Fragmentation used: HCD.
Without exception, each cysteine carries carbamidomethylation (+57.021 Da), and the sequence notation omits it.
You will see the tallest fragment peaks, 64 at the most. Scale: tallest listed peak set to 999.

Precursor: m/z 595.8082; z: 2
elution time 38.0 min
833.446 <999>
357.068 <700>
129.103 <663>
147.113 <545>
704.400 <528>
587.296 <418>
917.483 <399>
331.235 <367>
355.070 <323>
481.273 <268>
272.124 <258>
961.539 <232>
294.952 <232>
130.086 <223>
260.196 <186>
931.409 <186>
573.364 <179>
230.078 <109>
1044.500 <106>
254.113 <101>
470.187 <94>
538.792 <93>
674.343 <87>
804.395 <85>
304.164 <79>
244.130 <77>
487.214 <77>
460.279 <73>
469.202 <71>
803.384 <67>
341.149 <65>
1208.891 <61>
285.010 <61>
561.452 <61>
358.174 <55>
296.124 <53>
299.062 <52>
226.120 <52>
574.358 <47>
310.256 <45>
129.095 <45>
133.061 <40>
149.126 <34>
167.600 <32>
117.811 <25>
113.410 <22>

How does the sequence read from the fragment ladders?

A neutral mass of 1189.602 Da follows from the precursor at m/z 595.8082 with charge 2+.

In the y series, reading runs from the C-terminus and begins at water plus a proton (19.018):
y1 147.113: +128.095 = K
y2 260.196: +113.083 = L/I
y3 331.235: +71.039 = A
y4 460.279: +129.044 = E
y5 573.364: +113.085 = L/I
y6 704.400: +131.036 = M
y7 833.446: +129.046 = E
y8 961.539: +128.093 = K
End of the y ladder to MH+: 229.07 = maybe D + N; order not shown

b series | from N-terminus | start H+ (1.007):
b2 230.078: +229.071 = maybe D + N; order not shown
b3 358.174: +128.096 = K
b4 487.214: +129.040 = E
b? 931.409: +444.195 = a gap that this step does not resolve
b? 1044.500: +113.091 = L/I
Spacing between the final b ion and MH+ minus water: 128.10 = K

Putting the steps together: [229.071]KEMLEALK. This is not a full sequence. L = Leu or Ile.

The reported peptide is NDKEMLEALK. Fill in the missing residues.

229.071 = ND (calculated 229.070)
Whole peptide: calculated 1189.601 Da, measured 1189.602.

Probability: 99%
Peaks accounted for: 147.11 y1; 260.20 y2; 331.24 y3; 460.28 y4; 573.36 y5; 704.40 y6; 833.45 y7; 961.54 y8; 481.27 y8++; 538.79 y9++; 230.08 b2; 358.17 b3; 487.21 b4; 931.41 b8; 1044.50 b9; 129.10 y1-H2O; 130.09 y1-NH3; 341.15 b3-NH3; 469.20 b4-H2O; 470.19 b4-NH3; 587.30 prec-NH3++; 244.13 int. DK